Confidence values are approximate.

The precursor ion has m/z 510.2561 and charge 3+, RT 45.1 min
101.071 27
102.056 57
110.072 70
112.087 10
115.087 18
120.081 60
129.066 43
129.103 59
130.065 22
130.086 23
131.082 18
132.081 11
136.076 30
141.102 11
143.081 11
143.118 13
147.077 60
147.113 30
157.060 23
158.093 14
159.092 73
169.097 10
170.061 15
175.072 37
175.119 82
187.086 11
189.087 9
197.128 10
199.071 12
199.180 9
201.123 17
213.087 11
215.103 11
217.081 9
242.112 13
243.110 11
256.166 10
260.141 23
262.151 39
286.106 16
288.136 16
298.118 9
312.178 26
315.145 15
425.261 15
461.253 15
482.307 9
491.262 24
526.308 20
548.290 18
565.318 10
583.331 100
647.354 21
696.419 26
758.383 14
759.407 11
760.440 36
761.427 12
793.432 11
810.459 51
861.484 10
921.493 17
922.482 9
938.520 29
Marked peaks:
ion	m/z
y(1) +R	175.119
y(2) +H	312.178
y(3) +L	425.261
y(4) +T	526.308
y(5) +G	583.331
y(6) +L	696.419
y(7) +N	810.459
y(8) +Q	938.520
b(2) +SS	175.072
y(1)-NH3	158.093
y(5)-H2O	565.318
y(7)-NH3	793.432
y(8)-NH3	921.493
y(8)-NH3^2	461.253
b(2)-H2O	157.060
b(3)-H2O	286.106
a(2)	147.077
internal SE-CO	189.087
internal SE-H2O	199.071
internal SE	217.081
internal QN	243.110
internal TW-CO	260.141
internal TW	288.136
internal WQ	315.145
Q immonium	101.071
E immonium	102.056
H immonium	110.072
R-NH3 immonium	112.087
W immonium	159.092
Proposed sequence: SSETWQNLGTLHR
Estimated confidence: 0.99
Molecular formula: C65H101N21O22; Monoisotopic mass: 1527.7430 Da; Precursor error: +2.3 ppm; Matched intensity: 57%; Cleavages seen: 9 of 12; Source protein: Putative protein-lysine deacylase ABHD14B (ABHD14B, Q96IU4); Organism: Homo sapiens; Neutral mass: 1527.746 Da; Residues the ladder does not order: E3-W5

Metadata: Species sampled: Homo sapiens. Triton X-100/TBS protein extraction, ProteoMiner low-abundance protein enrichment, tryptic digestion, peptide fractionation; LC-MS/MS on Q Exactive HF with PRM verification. Sample details: material: liver tissue; method: LC-MS/MS, Q Exactive HF. The peptide ions were fragmented by HCD.